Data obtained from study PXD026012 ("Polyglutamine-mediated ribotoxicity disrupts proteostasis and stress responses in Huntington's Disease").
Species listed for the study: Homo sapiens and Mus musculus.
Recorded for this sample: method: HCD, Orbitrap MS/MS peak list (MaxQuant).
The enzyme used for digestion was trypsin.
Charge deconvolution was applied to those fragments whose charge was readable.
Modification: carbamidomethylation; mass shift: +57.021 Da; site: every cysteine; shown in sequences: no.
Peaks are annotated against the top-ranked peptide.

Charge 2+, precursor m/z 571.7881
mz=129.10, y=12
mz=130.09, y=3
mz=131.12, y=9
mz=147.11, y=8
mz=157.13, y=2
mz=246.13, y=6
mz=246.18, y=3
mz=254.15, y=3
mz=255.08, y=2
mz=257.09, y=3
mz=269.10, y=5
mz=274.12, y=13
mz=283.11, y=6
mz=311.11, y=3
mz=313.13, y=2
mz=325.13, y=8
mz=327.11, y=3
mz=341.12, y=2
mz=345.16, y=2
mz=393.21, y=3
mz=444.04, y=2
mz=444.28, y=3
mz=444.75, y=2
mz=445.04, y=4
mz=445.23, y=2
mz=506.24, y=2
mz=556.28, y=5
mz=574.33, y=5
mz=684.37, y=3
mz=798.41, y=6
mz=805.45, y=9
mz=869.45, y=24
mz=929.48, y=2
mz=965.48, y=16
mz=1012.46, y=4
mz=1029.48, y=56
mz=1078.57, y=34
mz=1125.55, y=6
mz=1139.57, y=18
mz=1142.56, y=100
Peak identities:
| m/z | ion |
|---|---|
| 147.11 | y1 +K |
| 246.18 | y2 +V |
| 393.21 | y3 +M(+15.99) |
| 556.28 | y4 +Y |
| 684.37 | y5 +K |
| 798.41 | y6 +N |
| 869.45 | y7 +A |
| 1029.48 | y8 +C |
| 274.12 | b2 +IC |
| 345.16 | b3 +A |
| 129.10 | y1-H2O |
| 130.09 | y1-NH3 |
| 805.45 | y7-CH4SO |
| 965.48 | y8-CH4SO |
| 1012.46 | y8-NH3 |
| 246.13 | a2 |
| 1142.56 | precursor |
Call: ICANKYM(+15.99)VK
Posterior probability: 99%
Modifications: oxidation on M7 | Molecular formula: C49H83N13O14S2 | Mass error: -0.6 ppm | Intensity explained: 68% | Bond coverage: 8 of 8 | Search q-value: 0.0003 | Observed mass: 1141.562 Da | Stretches of unproven order: none